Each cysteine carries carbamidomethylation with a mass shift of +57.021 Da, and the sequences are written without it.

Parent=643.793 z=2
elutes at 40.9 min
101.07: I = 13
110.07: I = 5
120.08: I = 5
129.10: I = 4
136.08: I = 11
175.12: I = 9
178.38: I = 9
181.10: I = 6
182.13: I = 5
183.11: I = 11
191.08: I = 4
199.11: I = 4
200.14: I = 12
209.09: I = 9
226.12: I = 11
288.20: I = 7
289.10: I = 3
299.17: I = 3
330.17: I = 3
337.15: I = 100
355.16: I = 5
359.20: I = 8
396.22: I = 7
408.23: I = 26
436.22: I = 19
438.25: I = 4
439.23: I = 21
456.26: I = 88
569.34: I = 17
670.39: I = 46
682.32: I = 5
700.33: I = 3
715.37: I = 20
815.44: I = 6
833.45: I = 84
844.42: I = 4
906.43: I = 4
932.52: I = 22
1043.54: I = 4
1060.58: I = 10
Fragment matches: y7+ (906.43); y1-H2O+ (129.10); y3-H2O+ (439.23); imm. Q (101.07); imm. H (110.07); imm. F (120.08); imm. Y (136.08)
Hits:
1) DAGHSSFQFYK | tentative, 60%
Neutral mass: 1285.571 Da

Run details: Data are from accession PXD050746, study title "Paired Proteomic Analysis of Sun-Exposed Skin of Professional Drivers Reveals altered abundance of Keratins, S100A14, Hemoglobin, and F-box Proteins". Sample origin: Homo sapiens. Conditions of this sample: material: facial skin (microdermabrasion sample). Proteins were subjected to digestion with trypsin. MS2 spectra: HCD, acquired on Orbitrap Fusion Lumos.